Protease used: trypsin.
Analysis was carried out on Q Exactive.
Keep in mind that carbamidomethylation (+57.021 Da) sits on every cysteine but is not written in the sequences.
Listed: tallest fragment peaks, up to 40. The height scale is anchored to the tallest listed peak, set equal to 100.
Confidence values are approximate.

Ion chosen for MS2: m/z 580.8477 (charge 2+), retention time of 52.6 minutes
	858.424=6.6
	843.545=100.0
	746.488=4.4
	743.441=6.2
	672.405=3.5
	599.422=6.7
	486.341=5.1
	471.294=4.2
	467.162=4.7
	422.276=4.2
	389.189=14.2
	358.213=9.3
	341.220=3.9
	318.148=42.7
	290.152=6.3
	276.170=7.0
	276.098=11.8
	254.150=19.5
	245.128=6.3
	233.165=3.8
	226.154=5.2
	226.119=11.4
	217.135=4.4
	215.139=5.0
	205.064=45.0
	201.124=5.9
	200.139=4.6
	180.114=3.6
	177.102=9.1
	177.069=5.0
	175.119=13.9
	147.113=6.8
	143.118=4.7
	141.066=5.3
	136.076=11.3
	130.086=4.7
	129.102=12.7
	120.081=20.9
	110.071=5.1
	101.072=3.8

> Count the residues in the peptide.
It has 10 residues.

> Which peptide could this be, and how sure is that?
M(+15.99)GLPFLLVVR
Estimated confidence: very high, 99%
Alternative assignments: nothing close

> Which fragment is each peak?
175.119 [y1 +R] | 486.341 [y4 +LVV] | 599.422 [y5 +L] | 746.488 [y6 +F] | 843.545 [y7 +P] | 422.276 [y7++] | 205.064 [b2 +M(+15.99)G] | 318.148 [b3 +L] | 141.066 [b2-CH4SO] | 254.150 [b3-CH4SO] | 177.069 [a2] | 290.152 [a3] | 217.135 [internal PF-CO] | 245.128 [internal PF] | 358.213 [internal LPF] | 471.294 [internal LPFL] | 120.081 [immonium F]

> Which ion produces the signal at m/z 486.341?
Peak at m/z 486.341, assigned y4: the last 4 residues (LVVR), charge 1+.

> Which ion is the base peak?
m/z 843.545 is identified as y7, representing the last 7 residues (PFLLVVR), charge 1+.